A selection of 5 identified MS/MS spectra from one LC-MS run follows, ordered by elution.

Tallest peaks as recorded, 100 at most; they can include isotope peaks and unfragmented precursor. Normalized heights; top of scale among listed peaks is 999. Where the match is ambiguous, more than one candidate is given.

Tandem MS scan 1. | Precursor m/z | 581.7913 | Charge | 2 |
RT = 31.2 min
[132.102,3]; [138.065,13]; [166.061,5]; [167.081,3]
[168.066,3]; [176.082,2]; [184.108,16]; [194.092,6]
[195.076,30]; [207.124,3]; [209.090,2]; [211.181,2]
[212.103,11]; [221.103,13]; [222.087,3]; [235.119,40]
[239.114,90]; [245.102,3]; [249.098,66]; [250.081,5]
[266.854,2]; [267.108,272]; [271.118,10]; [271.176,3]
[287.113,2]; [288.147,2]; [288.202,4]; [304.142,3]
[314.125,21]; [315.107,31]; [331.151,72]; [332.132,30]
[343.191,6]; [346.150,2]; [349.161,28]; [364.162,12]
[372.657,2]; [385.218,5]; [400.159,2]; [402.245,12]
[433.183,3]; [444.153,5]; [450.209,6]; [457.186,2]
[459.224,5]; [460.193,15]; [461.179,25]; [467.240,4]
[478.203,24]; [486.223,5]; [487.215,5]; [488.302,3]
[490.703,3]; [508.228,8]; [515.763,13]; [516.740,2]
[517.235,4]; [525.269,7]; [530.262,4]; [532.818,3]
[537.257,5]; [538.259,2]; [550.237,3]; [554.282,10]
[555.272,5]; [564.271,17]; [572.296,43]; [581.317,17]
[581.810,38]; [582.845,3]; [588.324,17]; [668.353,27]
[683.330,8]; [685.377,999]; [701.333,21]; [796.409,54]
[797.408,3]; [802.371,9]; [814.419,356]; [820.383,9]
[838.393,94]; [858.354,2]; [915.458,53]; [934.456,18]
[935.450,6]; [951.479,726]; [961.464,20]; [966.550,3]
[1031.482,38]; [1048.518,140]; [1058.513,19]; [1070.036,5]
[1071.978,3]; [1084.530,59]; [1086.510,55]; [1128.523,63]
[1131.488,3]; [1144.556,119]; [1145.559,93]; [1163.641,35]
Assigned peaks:
132.102: y1 +L
288.202: y2 +R
402.245: y3 +N
588.324: y4 +W
685.377: y5 +P
343.191: y5++
814.419: y6 +E
951.479: y7 +H
212.103: b2 +NP
349.161: b3 +H
478.203: b4 +E
1031.482: b8
271.176: y2-NH3
385.218: y3-NH3
668.353: y5-NH3
796.409: y6-H2O
934.456: y7-NH3
467.240: y7-H2O++
515.763: y8-H2O++
194.092: b2-H2O
195.076: b2-NH3
331.151: b3-H2O
332.132: b3-NH3
460.193: b4-H2O
461.179: b4-NH3
372.657: b6-NH3++
858.354: b7-NH3
184.108: a2
450.209: a4
207.124: int. PH-CO
235.119: int. PH
239.114: int. HE-CO
249.098: int. HE-H2O
267.108: int. HE
346.150: int. PHE-H2O
364.162: int. PHE
550.237: int. HEPW
554.282: int. PWNR
797.408: y6-H2O 13C
Possible sequences:
* NPHEPWNRL 0.99

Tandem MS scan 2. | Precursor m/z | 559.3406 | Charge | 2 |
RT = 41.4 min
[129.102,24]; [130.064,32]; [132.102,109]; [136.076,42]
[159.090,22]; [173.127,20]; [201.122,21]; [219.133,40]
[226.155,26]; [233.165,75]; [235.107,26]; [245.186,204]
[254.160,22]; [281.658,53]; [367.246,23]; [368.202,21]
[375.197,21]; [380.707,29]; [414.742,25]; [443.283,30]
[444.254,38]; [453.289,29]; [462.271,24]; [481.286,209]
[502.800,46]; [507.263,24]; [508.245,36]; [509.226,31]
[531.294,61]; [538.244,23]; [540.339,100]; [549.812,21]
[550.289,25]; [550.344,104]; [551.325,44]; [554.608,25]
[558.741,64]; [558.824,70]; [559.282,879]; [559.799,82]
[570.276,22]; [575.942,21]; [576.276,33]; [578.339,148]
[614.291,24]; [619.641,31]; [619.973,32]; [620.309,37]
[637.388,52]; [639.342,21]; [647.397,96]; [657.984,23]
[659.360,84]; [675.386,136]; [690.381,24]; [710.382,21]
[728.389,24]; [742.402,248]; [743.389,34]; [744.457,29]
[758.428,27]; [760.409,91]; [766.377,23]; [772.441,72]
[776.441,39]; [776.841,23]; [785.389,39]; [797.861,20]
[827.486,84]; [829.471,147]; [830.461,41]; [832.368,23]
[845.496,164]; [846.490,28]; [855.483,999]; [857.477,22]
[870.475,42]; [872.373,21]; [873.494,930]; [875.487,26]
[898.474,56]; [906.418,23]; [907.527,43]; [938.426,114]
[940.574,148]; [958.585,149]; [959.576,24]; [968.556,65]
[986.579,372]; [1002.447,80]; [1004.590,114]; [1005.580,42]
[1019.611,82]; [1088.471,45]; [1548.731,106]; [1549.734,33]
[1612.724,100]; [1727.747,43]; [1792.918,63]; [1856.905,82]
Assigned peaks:
132.102: y1 +L
245.186: y2 +L
443.283: y4 +PT
540.339: y5 +P
637.388: y6 +P
907.527: y8 +RN
1004.590: y9 +P
502.800: y9++
367.246: b3 +IPR
481.286: b4 +N
578.339: b5 +P
675.386: b6 +P
772.441: b7 +P
873.494: b8 +T
986.579: b9 +L
855.483: b8-H2O
968.556: b9-H2O
453.289: a4
550.344: a5
647.397: a6
845.496: a8
958.585: a9
254.160: int. PR
368.202: int. PRN
659.360: int. PRNPPP
Possible sequences:
* IPRNPPPTLL 0.99

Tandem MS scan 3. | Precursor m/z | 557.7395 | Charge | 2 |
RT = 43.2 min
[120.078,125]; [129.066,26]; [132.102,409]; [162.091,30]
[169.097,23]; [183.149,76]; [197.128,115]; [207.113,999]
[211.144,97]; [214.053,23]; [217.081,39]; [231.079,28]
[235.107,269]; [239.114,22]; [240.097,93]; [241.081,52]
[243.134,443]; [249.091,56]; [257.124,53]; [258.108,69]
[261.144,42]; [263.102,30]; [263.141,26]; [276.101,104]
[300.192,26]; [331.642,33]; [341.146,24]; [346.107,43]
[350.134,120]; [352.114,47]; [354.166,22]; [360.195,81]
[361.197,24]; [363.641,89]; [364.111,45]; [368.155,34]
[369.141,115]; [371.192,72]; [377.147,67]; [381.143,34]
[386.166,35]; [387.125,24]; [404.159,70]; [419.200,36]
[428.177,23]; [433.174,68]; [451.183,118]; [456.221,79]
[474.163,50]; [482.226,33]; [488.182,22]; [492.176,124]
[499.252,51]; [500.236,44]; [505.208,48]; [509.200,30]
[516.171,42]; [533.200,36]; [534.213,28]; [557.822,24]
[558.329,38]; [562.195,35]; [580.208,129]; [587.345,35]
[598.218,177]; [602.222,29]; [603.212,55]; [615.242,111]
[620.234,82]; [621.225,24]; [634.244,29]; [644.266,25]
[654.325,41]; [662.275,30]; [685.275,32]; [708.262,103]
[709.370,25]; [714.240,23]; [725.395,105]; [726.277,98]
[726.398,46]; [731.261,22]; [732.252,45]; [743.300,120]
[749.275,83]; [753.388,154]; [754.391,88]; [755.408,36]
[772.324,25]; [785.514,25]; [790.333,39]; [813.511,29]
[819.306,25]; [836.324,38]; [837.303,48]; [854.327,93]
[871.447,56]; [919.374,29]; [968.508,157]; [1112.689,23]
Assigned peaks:
132.102: y1 +L
261.144: y2 +E
235.107: b2 +SF
350.134: b3 +D
451.183: b4 +T
598.218: b5 +M(+15.99)
726.277: b6 +Q
854.327: b7 +Q
243.134: y2-H2O
371.192: y3-H2O
499.252: y4-H2O
500.236: y4-NH3
433.174: b4-H2O
580.208: b5-H2O
662.275: b6-CH4SO
708.262: b6-H2O
790.333: b7-CH4SO
836.324: b7-H2O
837.303: b7-NH3
919.374: b8-CH4SO
207.113: a2
217.081: int. DT
231.079: int. TM(+15.99)-H2O
240.097: int. QE-H2O
249.091: int. TM(+15.99)
257.124: int. QQ
258.108: int. QE
263.102: int. FD
276.101: int. M(+15.99)Q
368.155: int. QQE-H2O
377.147: int. TM(+15.99)Q
386.166: int. QQE
404.159: int. M(+15.99)QQ
492.176: int. DTM(+15.99)Q
505.208: int. TM(+15.99)QQ
533.200: int. M(+15.99)QQE
Possible sequences:
* SFDTM(+15.99)QQEL 0.99

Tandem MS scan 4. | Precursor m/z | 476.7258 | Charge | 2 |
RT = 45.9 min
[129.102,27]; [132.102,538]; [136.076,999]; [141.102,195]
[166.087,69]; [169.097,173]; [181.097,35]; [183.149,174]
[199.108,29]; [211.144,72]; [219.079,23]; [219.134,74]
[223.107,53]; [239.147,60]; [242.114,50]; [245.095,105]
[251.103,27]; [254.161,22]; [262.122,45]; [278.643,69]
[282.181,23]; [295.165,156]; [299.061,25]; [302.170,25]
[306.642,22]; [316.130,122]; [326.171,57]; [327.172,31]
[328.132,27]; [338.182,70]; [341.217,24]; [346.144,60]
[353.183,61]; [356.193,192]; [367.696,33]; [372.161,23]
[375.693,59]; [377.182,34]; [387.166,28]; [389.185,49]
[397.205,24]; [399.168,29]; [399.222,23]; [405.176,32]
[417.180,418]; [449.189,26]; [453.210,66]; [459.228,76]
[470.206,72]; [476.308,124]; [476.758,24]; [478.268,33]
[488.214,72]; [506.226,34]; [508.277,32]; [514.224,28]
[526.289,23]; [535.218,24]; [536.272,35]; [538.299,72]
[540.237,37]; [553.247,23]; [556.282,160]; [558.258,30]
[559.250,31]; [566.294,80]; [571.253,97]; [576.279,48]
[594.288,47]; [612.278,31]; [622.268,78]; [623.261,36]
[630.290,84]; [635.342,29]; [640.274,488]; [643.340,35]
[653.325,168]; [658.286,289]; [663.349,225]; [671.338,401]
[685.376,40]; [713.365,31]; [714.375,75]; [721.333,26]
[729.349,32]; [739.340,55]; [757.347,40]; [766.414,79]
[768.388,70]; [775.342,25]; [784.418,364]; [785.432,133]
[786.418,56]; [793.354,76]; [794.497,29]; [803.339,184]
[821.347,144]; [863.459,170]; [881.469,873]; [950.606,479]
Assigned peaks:
132.102: y1 +L
295.165: y2 +Y
536.272: y5 +PGS
199.108: b2 +TP
346.144: b3 +M(+15.99)
417.180: b4 +A
571.253: b6 +PG
658.286: b7 +S
821.347: b8 +Y
181.097: b2-H2O
328.132: b3-H2O
353.183: b4-CH4SO
399.168: b4-H2O
553.247: b6-H2O
594.288: b7-CH4SO
640.274: b7-H2O
757.347: b8-CH4SO
803.339: b8-H2O
389.185: a4
630.290: a7
793.354: a8
242.114: int. PGS
316.130: int. PM(+15.99)A
405.176: int. PGSY
470.206: int. PM(+15.99)APG
136.076: immonium Y
Possible sequences:
* TPM(+15.99)APGSYL 0.99
Probable second peptide in the scan: APLDSIHSL (2+, m/z 476.76): b2 169.097, y2 219.134, b3 282.181, y3 356.193, b4 397.205, y6 671.338, y7 784.418, y8 881.469

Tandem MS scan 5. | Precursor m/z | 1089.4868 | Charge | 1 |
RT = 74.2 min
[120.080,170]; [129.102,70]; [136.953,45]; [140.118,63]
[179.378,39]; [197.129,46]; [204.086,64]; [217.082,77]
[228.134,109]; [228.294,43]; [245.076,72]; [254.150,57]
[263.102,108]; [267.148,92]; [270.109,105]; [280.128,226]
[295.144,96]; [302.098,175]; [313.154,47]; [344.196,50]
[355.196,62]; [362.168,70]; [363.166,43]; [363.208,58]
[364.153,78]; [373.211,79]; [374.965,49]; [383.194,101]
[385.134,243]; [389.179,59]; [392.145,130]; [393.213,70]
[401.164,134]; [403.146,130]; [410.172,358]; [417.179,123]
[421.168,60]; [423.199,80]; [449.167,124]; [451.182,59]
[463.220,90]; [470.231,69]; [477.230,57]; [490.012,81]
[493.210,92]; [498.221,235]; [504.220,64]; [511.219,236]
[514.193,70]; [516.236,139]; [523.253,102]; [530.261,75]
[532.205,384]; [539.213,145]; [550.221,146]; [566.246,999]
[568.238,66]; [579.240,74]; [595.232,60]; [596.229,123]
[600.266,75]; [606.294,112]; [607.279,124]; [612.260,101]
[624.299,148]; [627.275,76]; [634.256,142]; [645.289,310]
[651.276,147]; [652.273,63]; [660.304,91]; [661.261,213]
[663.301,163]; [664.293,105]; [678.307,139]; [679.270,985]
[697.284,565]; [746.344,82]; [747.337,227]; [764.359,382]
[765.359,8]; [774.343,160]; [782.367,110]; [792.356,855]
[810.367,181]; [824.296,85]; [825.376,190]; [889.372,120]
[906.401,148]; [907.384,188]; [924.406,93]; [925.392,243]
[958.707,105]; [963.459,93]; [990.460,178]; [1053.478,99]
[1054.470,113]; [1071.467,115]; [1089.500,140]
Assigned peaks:
280.128: y2 +NF
393.213: y3 +I
295.144: b2 +FF
410.172: b3 +D
539.213: b4 +E
596.229: b5 +G
697.284: b6 +T
810.367: b7 +I
924.406: b8 +N
477.230: y4-NH3
663.301: y6-NH3
925.392: y8-NH3
679.270: b6-H2O
792.356: b7-H2O
906.401: b8-H2O
907.384: b8-NH3
267.148: a2
511.219: a4
568.238: a5
782.367: a7
1071.467: precursor-H2O
302.098: int. DEG
392.145: int. FDE
403.146: int. DEGT
449.167: int. FDEG
120.080: immonium F
Possible sequences:
* FFDEGTINF 0.99

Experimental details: The analysed material came from Homo sapiens. The sample: strain: C1R.B*07:02; material: B-lymphoblastoid cells; genotype: transfected with HLA-B*07:02; treatment: uninfected; extract: HLA class I peptides immunopurified with W6/32 antibody; fraction: pool 7. Keep in mind that nobody digested this sample with a protease before measuring it. Instrument = Q Exactive.